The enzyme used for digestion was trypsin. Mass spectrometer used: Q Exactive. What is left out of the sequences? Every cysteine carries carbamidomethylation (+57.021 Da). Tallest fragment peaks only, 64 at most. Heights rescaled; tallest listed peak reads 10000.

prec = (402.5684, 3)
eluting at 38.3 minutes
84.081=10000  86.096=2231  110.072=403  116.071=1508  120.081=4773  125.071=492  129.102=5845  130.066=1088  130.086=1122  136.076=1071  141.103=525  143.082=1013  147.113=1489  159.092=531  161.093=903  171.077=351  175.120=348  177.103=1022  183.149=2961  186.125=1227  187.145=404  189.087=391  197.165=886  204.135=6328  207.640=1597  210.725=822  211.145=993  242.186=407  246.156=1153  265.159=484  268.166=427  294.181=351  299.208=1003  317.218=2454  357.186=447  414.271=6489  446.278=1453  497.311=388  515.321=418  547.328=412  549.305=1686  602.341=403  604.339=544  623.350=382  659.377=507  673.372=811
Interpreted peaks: 147.113 [y1 +K], 204.135 [y2 +G], 317.218 [y3 +I], 414.271 [y4 +P], 207.640 [y4 2+], 515.321 [y5 +T], 602.341 [y6 +S], 659.377 [y7 +G], 242.186 [b2 +KL], 299.208 [b3 +G], 446.278 [b4 +F], 547.328 [b5 +T], 604.339 [b6 +G], 129.102 [y1-H2O], 130.086 [y1-NH3], 186.125 [y2-H2O], 497.311 [y5-H2O], 141.103 [b3-H2O 2+], 265.159 [b5-H2O 2+], 673.372 [b7-H2O], 161.093 [ST-CO internal], 171.077 [ST-H2O internal], 183.149 [PI-CO internal], 189.087 [ST internal], 211.145 [PI internal], 268.166 [PIG internal], 84.081 [immonium K-NH3], 86.096 [immonium L/I], 120.081 [immonium F]
First choice: KLGFTGSTPIGK, very high, 99%
Modifications: none | Chemical formula: C55H92N14O16 | Theoretical neutral mass: 1204.6816 Da | Explained intensity: 81% | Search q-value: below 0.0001 | Observed mass: 1204.683 Da | Order not shown by the fragments: K1-L2